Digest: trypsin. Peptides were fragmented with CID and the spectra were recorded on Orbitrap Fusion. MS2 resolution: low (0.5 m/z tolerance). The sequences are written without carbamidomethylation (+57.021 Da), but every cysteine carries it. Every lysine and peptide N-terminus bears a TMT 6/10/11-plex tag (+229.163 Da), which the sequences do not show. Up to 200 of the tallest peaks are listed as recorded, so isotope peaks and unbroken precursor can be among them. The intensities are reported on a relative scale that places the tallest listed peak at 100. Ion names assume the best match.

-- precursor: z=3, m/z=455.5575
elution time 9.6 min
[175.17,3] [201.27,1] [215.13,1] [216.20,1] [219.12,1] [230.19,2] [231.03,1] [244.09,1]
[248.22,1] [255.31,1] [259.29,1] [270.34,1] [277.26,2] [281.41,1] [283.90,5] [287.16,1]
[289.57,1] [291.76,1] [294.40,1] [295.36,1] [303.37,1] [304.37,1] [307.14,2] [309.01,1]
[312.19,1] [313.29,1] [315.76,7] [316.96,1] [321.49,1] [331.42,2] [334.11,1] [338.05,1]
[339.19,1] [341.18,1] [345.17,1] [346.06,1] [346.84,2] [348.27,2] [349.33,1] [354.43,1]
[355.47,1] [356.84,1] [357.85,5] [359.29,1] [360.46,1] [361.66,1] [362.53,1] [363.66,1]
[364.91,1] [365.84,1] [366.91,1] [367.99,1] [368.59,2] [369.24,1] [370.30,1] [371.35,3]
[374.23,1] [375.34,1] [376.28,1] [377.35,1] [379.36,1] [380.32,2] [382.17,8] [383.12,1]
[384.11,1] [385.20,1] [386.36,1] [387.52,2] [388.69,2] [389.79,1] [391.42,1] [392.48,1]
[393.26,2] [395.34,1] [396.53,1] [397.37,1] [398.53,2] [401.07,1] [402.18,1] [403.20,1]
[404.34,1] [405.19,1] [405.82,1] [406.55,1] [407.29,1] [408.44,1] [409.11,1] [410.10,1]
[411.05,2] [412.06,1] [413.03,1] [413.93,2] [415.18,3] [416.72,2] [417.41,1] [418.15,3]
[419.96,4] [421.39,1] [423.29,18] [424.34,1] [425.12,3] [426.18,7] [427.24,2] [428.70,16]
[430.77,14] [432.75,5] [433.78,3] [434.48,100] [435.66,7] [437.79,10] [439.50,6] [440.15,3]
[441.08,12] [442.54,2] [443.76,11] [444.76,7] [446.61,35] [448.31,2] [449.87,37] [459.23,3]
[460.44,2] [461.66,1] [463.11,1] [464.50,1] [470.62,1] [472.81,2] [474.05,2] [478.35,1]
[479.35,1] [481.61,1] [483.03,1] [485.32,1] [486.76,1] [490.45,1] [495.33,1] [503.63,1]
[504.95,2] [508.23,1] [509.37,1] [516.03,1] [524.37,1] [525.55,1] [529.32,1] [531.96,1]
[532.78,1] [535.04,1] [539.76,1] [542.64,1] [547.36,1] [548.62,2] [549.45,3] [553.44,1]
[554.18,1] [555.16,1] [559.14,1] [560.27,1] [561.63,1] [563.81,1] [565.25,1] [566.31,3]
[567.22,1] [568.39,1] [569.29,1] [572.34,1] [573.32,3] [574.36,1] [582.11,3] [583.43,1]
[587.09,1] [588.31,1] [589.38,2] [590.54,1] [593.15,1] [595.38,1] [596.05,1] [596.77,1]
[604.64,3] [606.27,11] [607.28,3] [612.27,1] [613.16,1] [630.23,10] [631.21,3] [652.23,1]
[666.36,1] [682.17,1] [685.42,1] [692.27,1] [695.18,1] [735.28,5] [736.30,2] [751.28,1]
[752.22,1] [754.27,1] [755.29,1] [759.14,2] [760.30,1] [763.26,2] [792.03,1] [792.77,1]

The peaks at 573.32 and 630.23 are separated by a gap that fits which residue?
The spacing comes out at 56.91. That corresponds to glycine (G), residue mass 57.02.

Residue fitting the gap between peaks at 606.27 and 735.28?
Here the gap is 129.01, a match for glutamate (E) with its residue mass of 129.04.

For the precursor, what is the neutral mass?
It comes to 1363.651 Da, via (m/z − 1.00728) × 3.

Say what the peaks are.
  175.17 y1
  426.18 y3
  573.32 y4
  630.23 y5
  315.76 y5++
  459.23 b2
  606.27 b3
  735.28 b4
  441.08 b2-H2O
  449.87 precursor-H2O+++
  427.24 y3 isotope
  574.36 y4 isotope
  607.28 b3 isotope
  631.21 y5 isotope
  736.30 b4 isotope

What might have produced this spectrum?
TQFEGM[Oxidation]NHR
Probability correct: 99%

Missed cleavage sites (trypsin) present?
Count: 0.

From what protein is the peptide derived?
Nesprin-2 (SYNE2, Q8WXH0), residues 1306 to 1314.

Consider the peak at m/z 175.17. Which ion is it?
m/z 175.17 is y1: the last residue (R), charge 1+.

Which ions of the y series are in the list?
y1, y3, y4 and y5.